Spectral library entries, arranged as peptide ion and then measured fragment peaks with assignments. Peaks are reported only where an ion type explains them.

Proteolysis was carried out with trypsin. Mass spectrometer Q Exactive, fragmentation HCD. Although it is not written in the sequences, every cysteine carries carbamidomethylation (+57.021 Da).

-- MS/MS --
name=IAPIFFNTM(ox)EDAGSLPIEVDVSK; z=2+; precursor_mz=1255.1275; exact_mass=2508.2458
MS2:
120.0801 ... 17 [F immonium];
129.1015 ... 14 [y1-H2O];
130.0852 ... 6 [y1-NH3];
141.1007 ... 5 [int. AP-CO];
147.1121 ... 12 [y1];
157.1330 ... 4 [a2];
169.0967 ... 7 [int. AP];
183.1482 ... 100 [int. PI-CO];
185.1276 ... 11 [b2];
187.1071 ... 5 [int. VS];
211.1429 ... 85 [int. PI];
216.1337 ... 8 [y2-H2O];
234.1437 ... 43 [y2];
254.1833 ... 4 [a3];
267.1485 ... 8 [int. FF-CO];
282.1801 ... 32 [b3];
295.1427 ... 10 [int. FF];
333.2108 ... 23 [y3];
340.1848 ... 17 [int. PIE];
358.2107 ... 45 [int. PIF];
367.2681 ... 7 [a4];
395.2625 ... 7 [b4];
408.2248 ... 4 [int. IFF];
409.1864 ... 4 [int. FFN];
429.2466 ... 12 [int. APIF];
439.2495 ... 10 [int. PIEV];
448.2383 ... 57 [y4];
505.2744 ... 10 [int. PIFF];
514.3333 ... 9 [a5];
542.3259 ... 6 [b5];
547.3052 ... 30 [y5];
554.2776 ... 30 [int. PIEVD];
619.3208 ... 6 [int. PIFFN];
653.3444 ... 7 [int. PIEVDV];
676.3456 ... 25 [y6];
689.3933 ... 6 [b6];
803.4443 ... 4 [b7];
886.4826 ... 81 [y8];
999.5546 ... 8 [y9];
1143.6234 ... 16 [y11];
1154.0604 ... 4 [y21-H2O++];
1163.5466 ... 6 [b10-NH3];
1458.7111 ... 7 [y14]
How sure: high, 99%

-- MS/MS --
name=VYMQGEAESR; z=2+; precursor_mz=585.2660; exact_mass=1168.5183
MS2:
101.0709 ... 5 [Q immonium];
102.0550 ... 2 [E immonium];
104.0528 ... 25 [M immonium];
136.0751 ... 100 [Y immonium];
158.0916 ... 4 [y1-NH3];
159.0760 ... 2 [int. GE-CO];
169.0604 ... 2 [int. GE-H2O];
173.0920 ... 3 [int. EA-CO];
175.1185 ... 10 [y1];
186.0861 ... 2 [int. QG];
187.0710 ... 3 [int. GE];
201.0859 ... 4 [int. EA];
235.1430 ... 97 [a2];
245.1239 ... 2 [b2-H2O];
260.1051 ... 12 [int. MQ];
262.1501 ... 31 [y2];
263.1375 ... 50 [b2];
267.1156 ... 11 [int. YM-CO];
295.1100 ... 3 [int. YM];
373.1815 ... 2 [y3-H2O];
379.6736 ... 6 [y7-H2O++];
388.6805 ... 2 [y7++];
391.1920 ... 5 [y3];
445.6894 ... 2 [y8-NH3++];
462.2285 ... 16 [y4];
591.2683 ... 5 [y5];
630.2792 ... 2 [y6-H2O];
648.2916 ... 58 [y6];
758.3412 ... 8 [y7-H2O];
759.3240 ... 18 [y7-NH3];
776.3489 ... 33 [y7];
890.3665 ... 2 [b8-H2O];
907.3900 ... 51 [y8]
How sure: high, 99%

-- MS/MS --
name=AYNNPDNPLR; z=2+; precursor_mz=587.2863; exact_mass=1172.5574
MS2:
136.0753 ... 100 [Y immonium];
158.0914 ... 6 [y1-NH3];
175.1184 ... 35 [y1];
201.0989 ... 6 [int. NN-CO];
207.1121 ... 65 [a2];
213.0885 ... 6 [int. PD];
229.0918 ... 21 [int. NN];
235.1060 ... 24 [b2];
278.1132 ... 8 [int. YN];
288.1992 ... 6 [y2];
356.1920 ... 13 [y6++];
385.2539 ... 30 [y3];
461.2350 ... 6 [y8-H2O++];
461.7193 ... 8 [y8-NH3++];
499.3009 ... 41 [y4];
614.3250 ... 8 [y5];
711.3762 ... 73 [y6];
807.4088 ... 5 [y7-H2O];
825.4177 ... 14 [y7];
939.4630 ... 24 [y8]
How sure: high, 99%

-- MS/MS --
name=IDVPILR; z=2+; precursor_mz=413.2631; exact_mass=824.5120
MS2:
158.0922 ... 4 [y1-NH3];
175.1184 ... 31 [y1];
183.1484 ... 13 [int. PI-CO];
197.1280 ... 2 [int. VP];
199.1797 ... 14 [int. IL-CO];
201.1227 ... 28 [a2];
211.1433 ... 13 [int. PI];
227.1744 ... 4 [int. IL];
229.1176 ... 47 [b2];
249.6729 ... 22 [y4++];
271.1759 ... 8 [y2-NH3];
288.2017 ... 9 [y2];
300.1935 ... 2 [a3];
324.2266 ... 3 [int. PIL];
328.1847 ... 2 [b3];
401.2858 ... 10 [y3];
481.3100 ... 12 [y4-NH3];
498.3377 ... 100 [y4];
597.4041 ... 34 [y5];
712.4318 ... 26 [y6]
How sure: high, 99%

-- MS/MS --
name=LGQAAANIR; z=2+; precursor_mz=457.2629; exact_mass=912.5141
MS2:
101.0707 ... 71 [Q immonium];
112.0866 ... 6 [R-NH3 immonium];
143.0810 ... 9 [int. AA];
143.1171 ... 12 [a2];
158.0919 ... 7 [y1-NH3];
171.1119 ... 31 [b2];
172.1062 ... 9 [int. QA-CO];
175.1180 ... 40 [y1];
186.0871 ... 34 [int. GQ];
200.1011 ... 9 [int. QA];
257.1232 ... 25 [int. GQA];
271.1747 ... 17 [a3];
288.2018 ... 10 [y2];
299.1685 ... 27 [b3];
370.2044 ... 8 [b4];
402.2434 ... 23 [y3];
473.2788 ... 63 [y4];
544.3162 ... 90 [y5];
615.3528 ... 100 [y6];
743.4059 ... 21 [y7];
783.4029 ... 18 [y8-NH3];
800.4286 ... 65 [y8]
How sure: high, 99%

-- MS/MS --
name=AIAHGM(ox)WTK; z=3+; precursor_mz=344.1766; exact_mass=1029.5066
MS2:
101.1072 ... 3 [K immonium];
110.0711 ... 66 [H immonium];
116.0699 ... 3 [y2-NH3++];
129.1018 ... 50 [y1-H2O];
130.0857 ... 29 [y1-NH3];
147.1121 ... 55 [y1];
157.1328 ... 100 [a2];
159.0905 ... 18 [W immonium];
185.1273 ... 13 [b2];
230.1486 ... 5 [y2-H2O];
248.1595 ... 15 [y2];
266.1239 ... 6 [int. AHG];
356.1808 ... 42 [y6-CH4SO++];
388.1809 ... 29 [y6++];
391.6982 ... 12 [y7-CH4SO++];
393.2239 ... 4 [b4];
423.6982 ... 9 [y7++];
434.2370 ... 6 [y3];
574.2998 ... 30 [y5-CH4SO];
638.2936 ... 19 [y5];
711.3525 ... 3 [y6-CH4SO]
How sure: high, 99%